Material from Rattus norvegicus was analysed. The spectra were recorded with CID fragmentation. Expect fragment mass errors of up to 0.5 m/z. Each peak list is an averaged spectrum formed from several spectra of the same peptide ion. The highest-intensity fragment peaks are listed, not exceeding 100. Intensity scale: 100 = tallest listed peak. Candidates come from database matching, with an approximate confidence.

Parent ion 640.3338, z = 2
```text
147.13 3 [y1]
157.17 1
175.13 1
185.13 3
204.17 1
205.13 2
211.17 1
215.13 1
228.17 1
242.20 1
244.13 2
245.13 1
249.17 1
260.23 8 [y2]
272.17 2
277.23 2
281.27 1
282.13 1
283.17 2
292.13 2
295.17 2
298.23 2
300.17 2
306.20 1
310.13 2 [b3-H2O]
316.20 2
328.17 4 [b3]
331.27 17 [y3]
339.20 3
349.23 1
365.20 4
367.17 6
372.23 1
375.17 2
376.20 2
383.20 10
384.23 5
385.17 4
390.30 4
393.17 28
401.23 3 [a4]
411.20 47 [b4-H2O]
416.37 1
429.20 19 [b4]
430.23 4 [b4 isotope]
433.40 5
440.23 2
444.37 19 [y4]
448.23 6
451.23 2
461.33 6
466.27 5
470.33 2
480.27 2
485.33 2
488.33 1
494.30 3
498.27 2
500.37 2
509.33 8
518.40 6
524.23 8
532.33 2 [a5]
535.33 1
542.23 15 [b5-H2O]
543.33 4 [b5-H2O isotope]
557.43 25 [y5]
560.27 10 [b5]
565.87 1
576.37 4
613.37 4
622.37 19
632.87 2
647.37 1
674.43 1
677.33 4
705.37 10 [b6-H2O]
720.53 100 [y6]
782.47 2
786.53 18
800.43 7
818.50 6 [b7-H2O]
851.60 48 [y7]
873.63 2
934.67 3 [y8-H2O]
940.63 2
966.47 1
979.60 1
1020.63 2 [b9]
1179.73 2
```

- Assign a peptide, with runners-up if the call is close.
  E(pyro)DTTMYLLALK, 99%

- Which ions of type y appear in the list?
  y1, y2, y3, y4, y5, y6 and y7.

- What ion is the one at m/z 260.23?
  At m/z 260.23: y2, corresponding to the last 2 residues (LK), charge 1+.

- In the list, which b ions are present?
  b3, b4, b5 and b9.